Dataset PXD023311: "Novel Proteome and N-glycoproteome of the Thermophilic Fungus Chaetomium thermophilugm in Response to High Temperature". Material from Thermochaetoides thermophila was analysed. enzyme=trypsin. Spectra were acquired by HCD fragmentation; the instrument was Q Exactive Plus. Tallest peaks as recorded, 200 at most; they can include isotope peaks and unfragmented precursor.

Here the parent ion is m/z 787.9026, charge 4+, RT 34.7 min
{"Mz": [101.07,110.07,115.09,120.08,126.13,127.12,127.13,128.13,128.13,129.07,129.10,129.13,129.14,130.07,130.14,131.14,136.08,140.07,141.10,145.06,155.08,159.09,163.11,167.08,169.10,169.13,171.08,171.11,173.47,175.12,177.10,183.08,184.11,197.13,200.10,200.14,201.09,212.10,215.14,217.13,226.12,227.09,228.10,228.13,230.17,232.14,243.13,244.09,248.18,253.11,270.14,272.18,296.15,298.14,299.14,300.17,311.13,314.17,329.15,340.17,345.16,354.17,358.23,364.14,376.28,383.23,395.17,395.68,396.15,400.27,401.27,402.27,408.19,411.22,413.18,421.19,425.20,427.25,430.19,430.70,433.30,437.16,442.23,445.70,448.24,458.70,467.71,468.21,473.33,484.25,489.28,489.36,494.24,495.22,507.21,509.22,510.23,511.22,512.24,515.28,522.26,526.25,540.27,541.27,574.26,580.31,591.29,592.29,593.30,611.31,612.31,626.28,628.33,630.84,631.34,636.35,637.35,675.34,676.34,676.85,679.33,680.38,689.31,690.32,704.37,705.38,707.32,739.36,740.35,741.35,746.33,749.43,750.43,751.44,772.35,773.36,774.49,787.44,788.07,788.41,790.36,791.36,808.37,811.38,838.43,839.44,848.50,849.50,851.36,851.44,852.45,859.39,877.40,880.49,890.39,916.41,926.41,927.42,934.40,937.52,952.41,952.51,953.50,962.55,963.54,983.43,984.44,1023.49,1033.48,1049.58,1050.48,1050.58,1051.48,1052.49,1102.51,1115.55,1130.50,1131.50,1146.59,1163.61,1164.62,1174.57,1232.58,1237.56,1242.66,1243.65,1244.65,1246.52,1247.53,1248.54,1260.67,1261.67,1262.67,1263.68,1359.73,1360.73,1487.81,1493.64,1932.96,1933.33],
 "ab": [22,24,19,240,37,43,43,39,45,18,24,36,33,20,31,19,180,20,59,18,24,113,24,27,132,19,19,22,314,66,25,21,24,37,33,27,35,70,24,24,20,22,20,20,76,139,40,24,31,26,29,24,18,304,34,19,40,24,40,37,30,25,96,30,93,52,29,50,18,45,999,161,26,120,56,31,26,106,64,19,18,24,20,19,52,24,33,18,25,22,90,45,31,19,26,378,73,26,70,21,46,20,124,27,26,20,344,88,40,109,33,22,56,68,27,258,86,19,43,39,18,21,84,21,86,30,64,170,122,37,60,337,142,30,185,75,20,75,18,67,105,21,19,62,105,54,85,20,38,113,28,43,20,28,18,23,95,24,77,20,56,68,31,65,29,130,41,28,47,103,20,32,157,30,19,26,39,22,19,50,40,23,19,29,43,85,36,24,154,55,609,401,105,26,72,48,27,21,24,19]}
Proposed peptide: [TMT6plex]-GAC[Trioxidation]PTTSGVPAEIEAQVPNSNVIFSNIR (prob. 0.90)
Molecular formula: C131[13C]4H219N36[15N]O47S
Monoisotopic mass: 3147.5709 Da
Error: +3.3 ppm
Intensity explained: 45%
Cleavages seen: 17 of 27
Protein: Glucanase (CTHT_0031000, G0S477)
Position in protein: 417-444
Species: Chaetomium thermophilum
Annotated peaks:
m/z 1260.67: y11
m/z 1261.67: y11 iso1
m/z 509.22: b3
m/z 749.43: y6
m/z 298.14: internal-PAE
m/z 636.35: y5
m/z 120.08: immonium F
m/z 1051.48: b9
m/z 750.43: y6 iso1
m/z 540.27: internal-PAEIE
m/z 411.22: internal-PAEI
m/z 611.31: internal-PAEIEA
m/z 1262.67: y11 iso2
m/z 790.36: b6-H2O
m/z 1049.58: y9
m/z 358.23: b2
m/z 489.28: y4
m/z 637.35: y5 iso1
m/z 1243.65: y11-NH3
m/z 848.50: y7
m/z 689.31: b5-H2O
m/z 934.40: b8-H2O
m/z 230.17: whole tag
m/z 510.23: b3 iso1
m/z 1359.73: y12
m/z 512.24: internal-PNSNV
m/z 630.84: y11++
m/z 175.12: y1
m/z 962.55: y8
m/z 707.32: b5
m/z 413.18: internal-PNSN
m/z 952.41: b8
m/z 1163.61: y10
m/z 1360.73: y12 iso1
m/z 1033.48: b9-H2O
m/z 128.13: reporter ion
m/z 127.12: reporter ion
m/z 127.13: reporter ion
m/z 1242.66: y11-H2O
m/z 311.13: internal-EAQ-H2O
m/z 329.15: internal-EAQ
m/z 1164.62: y10 iso1
m/z 128.13: reporter ion
m/z 126.13: reporter ion
m/z 129.13: reporter ion
m/z 1244.65: y11-NH3 iso1
m/z 129.14: reporter ion
m/z 612.31: internal-PAEIEA iso1
m/z 1050.58: y9 iso1
m/z 130.14: reporter ion
m/z 1052.49: b9 iso1
m/z 751.44: y6 iso2
m/z 963.54: y8 iso1
m/z 1487.81: y13
m/z 631.34: y11++ iso1
m/z 541.27: internal-PAEIE iso1
m/z 1263.68: y11 iso3
m/z 314.17: internal-AEI
m/z 101.07: immonium Q
m/z 680.38: y12++
m/z 690.32: b5-H2O iso1
m/z 791.36: b6-H2O iso1
m/z 877.40: b7-H2O
m/z 442.23: internal-IEAQ
m/z 849.50: y7 iso1
m/z 808.37: b6
m/z 131.14: reporter ion
m/z 1146.59: y10-NH3
m/z 679.33: a5